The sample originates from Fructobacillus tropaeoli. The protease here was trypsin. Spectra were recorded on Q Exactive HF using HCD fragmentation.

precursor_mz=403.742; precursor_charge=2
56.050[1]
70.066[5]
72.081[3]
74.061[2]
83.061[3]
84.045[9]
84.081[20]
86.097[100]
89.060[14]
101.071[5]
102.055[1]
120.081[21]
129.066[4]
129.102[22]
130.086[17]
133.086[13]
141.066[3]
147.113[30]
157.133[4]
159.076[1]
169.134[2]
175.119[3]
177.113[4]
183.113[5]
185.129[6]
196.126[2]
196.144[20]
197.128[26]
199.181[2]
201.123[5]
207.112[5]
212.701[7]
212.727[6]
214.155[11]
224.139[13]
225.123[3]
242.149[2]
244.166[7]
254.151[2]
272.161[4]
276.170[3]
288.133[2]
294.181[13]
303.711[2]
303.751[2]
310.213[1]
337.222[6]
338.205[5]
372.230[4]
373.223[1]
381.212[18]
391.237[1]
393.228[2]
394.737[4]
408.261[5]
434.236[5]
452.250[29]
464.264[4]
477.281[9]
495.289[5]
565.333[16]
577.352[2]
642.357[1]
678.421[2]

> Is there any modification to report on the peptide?
No.

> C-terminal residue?
The residue is lysine (K).

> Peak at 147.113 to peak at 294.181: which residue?
The distance between the peaks is 147.068, which fits the residue mass of phenylalanine (F), 147.068.

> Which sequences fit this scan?
QLLASFK, very high, 99%

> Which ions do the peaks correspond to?
147.11 (y1), 294.18 (y2), 381.21 (y3), 452.25 (y4), 565.33 (y5), 678.42 (y6), 242.15 (b2), 129.10 (y1-H2O), 130.09 (y1-NH3), 276.17 (y2-H2O), 434.24 (y4-H2O), 224.14 (b2-H2O), 225.12 (b2-NH3), 337.22 (b3-H2O), 338.21 (b3-NH3), 408.26 (b4-H2O), 495.29 (b5-H2O), 642.36 (b6-H2O), 101.07 (a1), 214.16 (a2), 394.74 (parent-H2O++), 141.07 (int(AS-H2O)), 157.13 (int(LA-CO)), 159.08 (int(AS)), 185.13 (int(LA)), 254.15 (int(LAS-H2O)), 272.16 (int(LAS)), 84.05 (Q-NH3 immonium), 84.08 (K-NH3 immonium), 86.10 (L/I immonium), 120.08 (F immonium)